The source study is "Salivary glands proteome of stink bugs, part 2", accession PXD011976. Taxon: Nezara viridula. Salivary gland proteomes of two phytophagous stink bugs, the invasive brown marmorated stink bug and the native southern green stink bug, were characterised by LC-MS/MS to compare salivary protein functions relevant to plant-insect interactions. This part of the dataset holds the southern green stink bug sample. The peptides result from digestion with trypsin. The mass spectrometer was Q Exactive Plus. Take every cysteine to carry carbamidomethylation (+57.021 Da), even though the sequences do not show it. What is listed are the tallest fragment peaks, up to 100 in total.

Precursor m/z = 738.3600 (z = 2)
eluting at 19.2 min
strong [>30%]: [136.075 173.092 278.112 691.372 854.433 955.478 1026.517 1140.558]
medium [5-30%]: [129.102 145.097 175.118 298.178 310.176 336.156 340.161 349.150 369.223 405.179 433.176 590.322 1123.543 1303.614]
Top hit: TAYNATYTTQSVR [almost certain, 99%]
Theoretical neutral mass: 1474.7052 Da
Error: +0.2 ppm
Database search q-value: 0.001
From protein: DZF domain-containing protein (NEZAVI_LOCUS14998, A0A9P0HT64)
Location: 125-137
Organism: Nezara viridula
Neutral mass: 1474.705 Da
Stretches of unproven order: T1-A2, T9-V12
Peak assignments:
mz,ion
136.08,imm. Y
145.10,a2
173.09,b2
175.12,y1
278.11,int(YN)
336.16,b3
349.15,int(AYN)
590.32,y5
691.37,y6
854.43,y7
955.48,y8
1026.52,y9
1123.54,y10-17
1140.56,y10
1303.61,y11